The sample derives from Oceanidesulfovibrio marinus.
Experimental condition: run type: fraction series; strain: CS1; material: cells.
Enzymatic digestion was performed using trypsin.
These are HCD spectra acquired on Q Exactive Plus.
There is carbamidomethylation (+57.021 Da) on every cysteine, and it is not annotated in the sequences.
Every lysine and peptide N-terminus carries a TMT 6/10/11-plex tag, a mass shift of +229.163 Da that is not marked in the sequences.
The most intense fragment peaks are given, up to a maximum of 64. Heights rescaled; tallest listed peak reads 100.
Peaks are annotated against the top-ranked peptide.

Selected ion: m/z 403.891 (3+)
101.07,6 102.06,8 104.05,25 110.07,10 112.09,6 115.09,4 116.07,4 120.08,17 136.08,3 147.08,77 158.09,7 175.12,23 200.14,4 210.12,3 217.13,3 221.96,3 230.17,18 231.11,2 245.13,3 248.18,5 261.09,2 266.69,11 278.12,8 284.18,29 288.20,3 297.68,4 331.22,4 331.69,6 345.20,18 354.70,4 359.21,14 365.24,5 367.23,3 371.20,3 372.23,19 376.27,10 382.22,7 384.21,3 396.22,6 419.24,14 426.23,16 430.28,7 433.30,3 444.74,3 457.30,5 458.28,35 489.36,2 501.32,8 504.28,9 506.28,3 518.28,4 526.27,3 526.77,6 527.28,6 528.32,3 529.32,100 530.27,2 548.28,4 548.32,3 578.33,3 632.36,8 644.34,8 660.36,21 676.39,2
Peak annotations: 175.12 = y1, 419.24 = y3, 210.12 = y3^2, 548.28 = y4, 426.23 = y6^2, 359.21 = b1, 506.28 = b2, 331.69 = b3^2, 396.22 = b4^2, 444.74 = b5^2, 518.28 = b6^2, 158.09 = y1-NH3, 530.27 = y4-H2O, 331.22 = a1, 102.06 = imm(E), 112.09 = imm(R-NH3), 120.08 = imm(F), 230.17 = tag ion
Assignment: EFREPFR, probability 99%
PTMs: only the fixed ones; Chemical formula: C53[13C]4H85N14[15N]O14; Matched intensity: 24%; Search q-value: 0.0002; Observed mass: 1208.651 Da; Stretches of unproven order: none